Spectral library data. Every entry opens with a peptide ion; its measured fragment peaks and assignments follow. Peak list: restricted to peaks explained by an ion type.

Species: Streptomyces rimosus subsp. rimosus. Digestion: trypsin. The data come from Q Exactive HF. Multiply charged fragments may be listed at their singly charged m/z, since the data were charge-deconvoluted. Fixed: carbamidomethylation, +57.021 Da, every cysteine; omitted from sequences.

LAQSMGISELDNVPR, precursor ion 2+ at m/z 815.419
157.134 (21) (a2+); 175.119 (39) (y1+); 185.129 (21) (b2+); 272.172 (49) (y2+); 313.188 (15) (b3+); 485.284 (31) (y4+); 713.395 (15) (y6+); 842.437 (26) (y7+); 929.472 (100) (y8+); 1042.556 (18) (y9+)
1099.578 (94) (y10+); 1230.620 (35) (y11+); 1317.649 (63) (y12+); 1427.698 (15) (y13-H2O+)
P(correct): 0.99

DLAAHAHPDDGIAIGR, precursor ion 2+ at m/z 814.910
158.093 (4) (y1-NH3+); 175.120 (36) (y1+); 201.123 (7) (a2+); 209.104 (12) (AH internal); 229.118 (7) (b2+); 232.140 (9) (y2+); 300.157 (17) (b3+); 371.195 (3) (b4+); 480.257 (9) (a5+); 508.253 (30) (b5+)
516.765 (4) (y10-H2O++); 525.772 (5) (y10++); 551.295 (9) (a6+); 579.290 (43) (b6+); 586.369 (32) (y6+); 688.354 (16) (a7+); 700.857 (7) (y14++); 701.393 (24) (y7+); 716.347 (26) (b7+); 757.401 (10) (y15++)
913.475 (100) (y9+); 928.432 (4) (b9+); 1043.459 (3) (b10+); 1050.535 (54) (y10+); 1121.577 (42) (y11+); 1258.635 (32) (y12+); 1329.676 (14) (y13+)
P(correct): 0.99